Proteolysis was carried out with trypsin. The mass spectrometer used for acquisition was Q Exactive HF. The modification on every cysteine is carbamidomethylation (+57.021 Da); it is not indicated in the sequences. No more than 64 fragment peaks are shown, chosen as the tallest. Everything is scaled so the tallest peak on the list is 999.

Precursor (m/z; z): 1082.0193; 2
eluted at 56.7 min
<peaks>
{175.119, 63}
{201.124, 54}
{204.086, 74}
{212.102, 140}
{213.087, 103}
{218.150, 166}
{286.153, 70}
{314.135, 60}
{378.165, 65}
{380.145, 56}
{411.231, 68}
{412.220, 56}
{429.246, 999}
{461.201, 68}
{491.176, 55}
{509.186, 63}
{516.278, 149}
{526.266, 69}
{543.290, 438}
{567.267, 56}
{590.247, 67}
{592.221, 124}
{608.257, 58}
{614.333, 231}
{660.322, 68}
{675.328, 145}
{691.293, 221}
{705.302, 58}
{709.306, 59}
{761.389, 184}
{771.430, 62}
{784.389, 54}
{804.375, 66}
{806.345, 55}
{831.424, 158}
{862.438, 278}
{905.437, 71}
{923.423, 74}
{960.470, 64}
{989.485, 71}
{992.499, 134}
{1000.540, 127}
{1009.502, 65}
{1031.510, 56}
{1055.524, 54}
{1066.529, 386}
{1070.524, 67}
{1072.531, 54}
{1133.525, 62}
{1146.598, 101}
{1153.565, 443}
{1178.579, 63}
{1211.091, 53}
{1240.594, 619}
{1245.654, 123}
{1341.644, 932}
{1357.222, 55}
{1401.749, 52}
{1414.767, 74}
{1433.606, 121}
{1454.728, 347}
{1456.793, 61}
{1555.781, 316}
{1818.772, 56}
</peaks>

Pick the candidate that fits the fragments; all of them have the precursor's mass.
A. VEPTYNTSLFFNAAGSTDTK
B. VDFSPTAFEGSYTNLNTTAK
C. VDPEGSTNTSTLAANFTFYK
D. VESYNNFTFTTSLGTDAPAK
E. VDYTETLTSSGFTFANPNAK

E. b and y ions matched to peaks: 0 for A, 1 for B, 0 for C, 1 for D and 17 for E.

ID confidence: 0.99
Identified fragments: 201.124 is y2-NH3, 212.102 is internal NP, 218.150 is y2, 378.165 is b3, 380.145 is internal DYT, 412.220 is y4-NH3, 429.246 is y4, 461.201 is b4-H2O, 509.186 is internal DYTE, 526.266 is y5-NH3, 543.290 is y5, 590.247 is b5-H2O, 608.257 is b5, 614.333 is y6, 691.293 is b6-H2O, 709.306 is b6, 761.389 is y7, 804.375 is b7-H2O, 862.438 is y8, 905.437 is b8-H2O, 923.423 is b8, 992.499 is y9-NH3, 1009.502 is y9, 1066.529 is y10, 1153.565 is y11, 1240.594 is y12, 1341.644 is y13, 1454.728 is y14, 1555.781 is y15